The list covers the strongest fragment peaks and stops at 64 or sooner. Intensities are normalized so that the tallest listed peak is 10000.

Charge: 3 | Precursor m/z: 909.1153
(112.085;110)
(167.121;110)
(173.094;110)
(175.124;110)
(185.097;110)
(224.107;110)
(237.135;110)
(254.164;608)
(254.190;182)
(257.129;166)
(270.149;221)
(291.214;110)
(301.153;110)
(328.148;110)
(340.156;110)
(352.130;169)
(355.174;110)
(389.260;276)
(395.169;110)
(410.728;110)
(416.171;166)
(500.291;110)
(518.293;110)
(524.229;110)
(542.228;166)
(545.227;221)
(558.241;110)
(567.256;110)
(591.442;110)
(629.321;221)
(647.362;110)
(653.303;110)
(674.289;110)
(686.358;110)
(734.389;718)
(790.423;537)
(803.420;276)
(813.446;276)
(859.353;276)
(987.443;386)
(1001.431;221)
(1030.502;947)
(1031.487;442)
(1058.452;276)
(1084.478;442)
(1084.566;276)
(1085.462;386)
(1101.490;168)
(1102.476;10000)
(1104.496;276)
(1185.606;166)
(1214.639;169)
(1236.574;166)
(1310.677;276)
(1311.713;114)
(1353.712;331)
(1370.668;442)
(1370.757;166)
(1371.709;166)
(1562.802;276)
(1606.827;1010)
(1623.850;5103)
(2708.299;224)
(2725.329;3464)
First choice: TAAGQEESGRDPRPATPSGGREETLR, probability 60%
Neutral mass: 2724.324 Da
Identified fragments:
mz,ion
173.094,b2
301.153,b4
500.291,y4-H2O
518.293,y4
558.241,b6
629.321,y5-H2O
803.420,y15-H2O(2+)
987.443,b10
1031.487,b21-NH3(2+)
1084.478,b11-H2O
1085.462,b11-NH3
1102.476,b11
1185.606,y11-NH3
1606.827,y15-NH3
1623.850,y15
2725.329,prec

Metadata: Sample: Mus musculus. Recorded for this sample: material: tandem affinity purification eluate from stable cell line lysate. The protease here was trypsin. MS/MS acquired on TripleTOF 5600.